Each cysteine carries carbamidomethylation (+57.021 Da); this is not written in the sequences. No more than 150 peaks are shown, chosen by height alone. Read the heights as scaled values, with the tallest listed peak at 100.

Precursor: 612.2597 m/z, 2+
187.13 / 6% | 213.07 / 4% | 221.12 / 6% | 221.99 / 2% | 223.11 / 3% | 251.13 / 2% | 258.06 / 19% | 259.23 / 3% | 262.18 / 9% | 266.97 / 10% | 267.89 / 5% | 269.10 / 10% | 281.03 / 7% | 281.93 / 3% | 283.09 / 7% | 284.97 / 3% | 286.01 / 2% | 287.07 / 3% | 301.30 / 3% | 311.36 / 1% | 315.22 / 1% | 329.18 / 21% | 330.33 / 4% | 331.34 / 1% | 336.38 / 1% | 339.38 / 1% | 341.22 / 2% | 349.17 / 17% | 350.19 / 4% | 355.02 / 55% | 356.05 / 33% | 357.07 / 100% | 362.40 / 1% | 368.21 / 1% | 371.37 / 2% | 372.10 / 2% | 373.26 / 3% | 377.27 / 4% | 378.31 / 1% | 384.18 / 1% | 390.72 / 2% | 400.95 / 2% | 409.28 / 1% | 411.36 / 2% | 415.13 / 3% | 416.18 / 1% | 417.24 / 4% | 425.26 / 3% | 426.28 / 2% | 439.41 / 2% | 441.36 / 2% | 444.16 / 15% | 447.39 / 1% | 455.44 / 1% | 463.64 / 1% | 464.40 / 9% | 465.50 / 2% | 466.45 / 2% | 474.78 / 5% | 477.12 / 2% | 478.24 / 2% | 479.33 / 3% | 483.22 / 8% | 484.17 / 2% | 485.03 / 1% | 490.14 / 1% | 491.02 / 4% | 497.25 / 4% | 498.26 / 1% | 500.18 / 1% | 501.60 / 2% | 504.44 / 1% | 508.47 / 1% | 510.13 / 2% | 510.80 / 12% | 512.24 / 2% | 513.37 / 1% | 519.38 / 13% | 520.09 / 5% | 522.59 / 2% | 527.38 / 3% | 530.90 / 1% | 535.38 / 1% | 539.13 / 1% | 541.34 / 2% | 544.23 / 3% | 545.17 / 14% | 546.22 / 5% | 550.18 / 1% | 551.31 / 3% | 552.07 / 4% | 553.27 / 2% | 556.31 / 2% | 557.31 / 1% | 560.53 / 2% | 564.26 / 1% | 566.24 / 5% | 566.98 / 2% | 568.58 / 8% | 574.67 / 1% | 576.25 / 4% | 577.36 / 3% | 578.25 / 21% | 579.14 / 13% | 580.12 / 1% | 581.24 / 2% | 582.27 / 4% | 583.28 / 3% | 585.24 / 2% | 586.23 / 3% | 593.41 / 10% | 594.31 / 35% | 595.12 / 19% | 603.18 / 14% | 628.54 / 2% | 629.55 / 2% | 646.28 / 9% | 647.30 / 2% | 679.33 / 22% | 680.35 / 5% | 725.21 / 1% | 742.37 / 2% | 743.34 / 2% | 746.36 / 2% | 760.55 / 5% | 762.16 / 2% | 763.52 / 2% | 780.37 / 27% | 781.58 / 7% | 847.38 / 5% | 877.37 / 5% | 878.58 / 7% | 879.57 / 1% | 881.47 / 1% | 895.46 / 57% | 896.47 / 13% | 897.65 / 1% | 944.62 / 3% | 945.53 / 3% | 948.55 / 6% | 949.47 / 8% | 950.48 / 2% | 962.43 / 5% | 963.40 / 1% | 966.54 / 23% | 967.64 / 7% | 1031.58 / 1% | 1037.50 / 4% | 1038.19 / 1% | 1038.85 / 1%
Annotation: 262.18 y2 +SR | 377.27 y3 +D | 464.40 y4 +S | 578.25 y5 +N | 679.33 y6 +T | 780.37 y7 +T | 895.46 y8 +D | 966.54 y9 +A | 1037.50 y10 +A | 519.38 y10(2+) | 187.13 b2 +DA | 258.06 b3 +A | 329.18 b4 +A | 444.16 b5 +D | 545.17 b6 +T | 646.28 b7 +T | 847.38 b9 +NS | 962.43 b10 +D | 877.37 y8-18 | 949.47 y9-17 | 743.34 b8-17 | 603.18 precursor-18(2+) | 378.31 y3 M+1 | 465.50 y4 M+1 | 546.22 b6 M+1 | 647.30 b7 M+1 | 680.35 y6 M+1 | 896.47 y8 M+1 | 950.48 y9-17 M+1 | 963.40 b10 M+1 | 967.64 y9 M+1
Best hit: DAAADTTNSDSR
Match confidence: very high, 99%
Elemental formula: C45H74N16O24 | Calculated mass: 1222.5062 Da | Bond coverage: 9 of 11 | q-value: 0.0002 | Protein: Porin (MXAN_3553, Q1D6H7) | Protein positions: 199-210

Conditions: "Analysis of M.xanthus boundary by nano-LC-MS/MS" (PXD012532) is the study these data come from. Source species: Myxococcus xanthus DK 1622. Proteomics of Myxococcus xanthus colony boundaries formed between wild-type DK1622 and the incompatible immunity mutant ΔMXAN_0049 on agar plates. Cells from the boundary zone are compared with cells from non-boundary interaction zones (DK1622 against DK1622 and ΔMXAN_0049 against ΔMXAN_0049), with three biological replicates each. The sample: strain: DK1622; material: colony cells from interaction zone; medium: CTT agar (1.5%); pairing: wild type with wild type (non-boundary); genotype: wild type. Protein cleavage by trypsin. Fragment spectra were generated by CID and measured on LTQ Orbitrap Velos. Fragment masses are of low resolution, good to about 0.5 m/z.